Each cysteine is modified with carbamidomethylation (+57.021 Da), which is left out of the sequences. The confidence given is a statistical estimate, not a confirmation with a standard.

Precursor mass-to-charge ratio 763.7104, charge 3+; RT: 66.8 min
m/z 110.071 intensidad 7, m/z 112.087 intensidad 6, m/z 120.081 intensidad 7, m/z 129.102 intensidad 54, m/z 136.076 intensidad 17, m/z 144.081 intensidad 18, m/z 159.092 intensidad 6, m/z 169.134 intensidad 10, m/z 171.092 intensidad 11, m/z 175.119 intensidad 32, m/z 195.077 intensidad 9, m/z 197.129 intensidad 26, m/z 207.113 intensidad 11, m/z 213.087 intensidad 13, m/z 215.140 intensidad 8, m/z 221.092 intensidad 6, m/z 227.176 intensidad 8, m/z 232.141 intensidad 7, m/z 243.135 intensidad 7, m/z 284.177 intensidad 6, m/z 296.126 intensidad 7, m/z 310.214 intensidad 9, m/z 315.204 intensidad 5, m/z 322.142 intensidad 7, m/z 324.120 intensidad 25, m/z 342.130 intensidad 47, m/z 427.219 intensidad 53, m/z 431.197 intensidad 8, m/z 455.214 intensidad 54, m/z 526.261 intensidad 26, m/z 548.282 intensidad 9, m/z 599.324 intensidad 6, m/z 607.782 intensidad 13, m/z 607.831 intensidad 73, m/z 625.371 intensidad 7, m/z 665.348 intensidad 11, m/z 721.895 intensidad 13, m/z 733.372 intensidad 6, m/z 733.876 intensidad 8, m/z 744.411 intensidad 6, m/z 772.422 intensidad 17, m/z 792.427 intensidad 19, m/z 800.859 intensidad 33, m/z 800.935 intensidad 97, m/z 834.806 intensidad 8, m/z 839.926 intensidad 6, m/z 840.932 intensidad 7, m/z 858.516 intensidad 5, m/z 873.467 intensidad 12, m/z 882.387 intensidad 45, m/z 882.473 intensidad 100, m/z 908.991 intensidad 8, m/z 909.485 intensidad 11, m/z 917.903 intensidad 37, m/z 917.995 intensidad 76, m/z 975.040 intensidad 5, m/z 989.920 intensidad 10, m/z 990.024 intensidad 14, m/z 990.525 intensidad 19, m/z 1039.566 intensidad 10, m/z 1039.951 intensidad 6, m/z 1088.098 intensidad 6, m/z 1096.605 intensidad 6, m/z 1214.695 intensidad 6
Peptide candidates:
1) (-17.03)-QTEIAYGTLDSGSTKEFFRR | 90%
Monoisotopic mass: 2288.1073 Da; Error: +0.9 ppm; Share of listed intensity explained: 22%; Bonds covered: 4 of 19
Ions assigned:
R-17 immonium: 112.087
F immonium: 120.081
Y immonium: 136.076
y1: 175.119
b2-18: 195.077
b2: 213.087
b3-18: 324.120
b3: 342.130
a4: 427.219
b4: 455.214

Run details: The sample was sourced from Homo sapiens. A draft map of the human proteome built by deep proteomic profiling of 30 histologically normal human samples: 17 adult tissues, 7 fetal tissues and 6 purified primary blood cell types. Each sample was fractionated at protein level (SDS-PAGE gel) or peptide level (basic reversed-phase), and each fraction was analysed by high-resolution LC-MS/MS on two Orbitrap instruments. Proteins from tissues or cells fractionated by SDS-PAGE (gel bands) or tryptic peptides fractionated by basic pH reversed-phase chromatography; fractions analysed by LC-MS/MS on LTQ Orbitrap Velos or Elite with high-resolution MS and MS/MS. Sample conditions: clinical group: histologically normal; time: adult; material: frontal cortex; extract: basic reversed-phase peptide fractionation; method: basic reversed-phase fractionation, LTQ Orbitrap Elite; fraction: 16. The sample was digested using trypsin. Precursor fragmentation: HCD.